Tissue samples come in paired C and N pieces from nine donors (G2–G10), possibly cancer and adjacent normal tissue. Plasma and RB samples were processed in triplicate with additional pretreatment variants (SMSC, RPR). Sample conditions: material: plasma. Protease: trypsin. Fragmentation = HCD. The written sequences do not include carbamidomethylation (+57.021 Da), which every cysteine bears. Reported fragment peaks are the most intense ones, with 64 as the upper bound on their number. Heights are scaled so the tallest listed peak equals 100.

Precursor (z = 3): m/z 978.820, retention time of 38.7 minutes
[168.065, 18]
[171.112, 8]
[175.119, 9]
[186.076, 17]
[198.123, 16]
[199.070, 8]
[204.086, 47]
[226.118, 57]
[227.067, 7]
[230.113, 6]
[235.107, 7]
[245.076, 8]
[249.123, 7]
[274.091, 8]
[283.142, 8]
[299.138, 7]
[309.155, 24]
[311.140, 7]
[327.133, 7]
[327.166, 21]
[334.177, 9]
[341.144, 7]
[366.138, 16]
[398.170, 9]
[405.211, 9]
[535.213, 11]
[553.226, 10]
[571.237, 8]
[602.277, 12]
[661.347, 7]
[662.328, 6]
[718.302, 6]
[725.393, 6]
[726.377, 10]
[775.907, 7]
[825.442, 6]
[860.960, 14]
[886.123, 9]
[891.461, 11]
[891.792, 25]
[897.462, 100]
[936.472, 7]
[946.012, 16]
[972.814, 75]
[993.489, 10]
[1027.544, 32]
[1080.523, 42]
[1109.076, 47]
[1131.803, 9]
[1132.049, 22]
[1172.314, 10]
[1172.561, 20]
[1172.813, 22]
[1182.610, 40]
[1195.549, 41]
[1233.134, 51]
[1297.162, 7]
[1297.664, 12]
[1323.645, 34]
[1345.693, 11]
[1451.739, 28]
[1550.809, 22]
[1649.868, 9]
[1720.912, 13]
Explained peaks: {"897.462": "y23^3", "972.814": "prec-H2O^3", "226.118": "internal-PQ", "1233.134": "y21^2", "1109.076": "y19^2", "1080.523": "y9", "1195.549": "y10", "1182.610": "y20^2", "1323.645": "y11", "1027.544": "y18^2", "1451.739": "y12", "309.155": "internal-PQT-H2O", "1550.809": "y13", "327.166": "internal-PQT", "946.012": "y17^2", "198.123": "internal-PQ-CO", "860.960": "y15^2", "1720.912": "y15", "1297.664": "y22^2 isotope", "1345.693": "y23^2", "726.377": "y12^2", "993.489": "y8", "553.226": "b5-H2O", "175.119": "y1", "398.170": "internal-YYA", "1649.868": "y14", "334.177": "internal-YAV", "405.211": "internal-YAVA", "245.076": "b2", "571.237": "b5", "283.142": "internal-FY-CO", "171.112": "internal-AV", "249.123": "internal-TF", "341.144": "internal-DPQ", "311.140": "internal-FY", "327.133": "internal-YY", "936.472": "y7", "775.907": "y13^2", "235.107": "internal-YA", "227.067": "b2-H2O", "661.347": "y5", "1297.162": "y22^2", "299.138": "internal-YY-CO", "662.328": "y11^2", "825.442": "y14^2", "230.113": "internal-QT", "718.302": "b6"}
Hits:
1. EDPQTFYYAVAVVKKDSGFQMNQLR (prob. 99%)
Formula: C132H200N34O40S; Monoisotopic mass: 2933.4382 Da; Matched intensity: 77%; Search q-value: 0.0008; Observed mass: 2933.438 Da; Order taken from the database: E1-D2, A9-V10, F19-Q20, M21-L24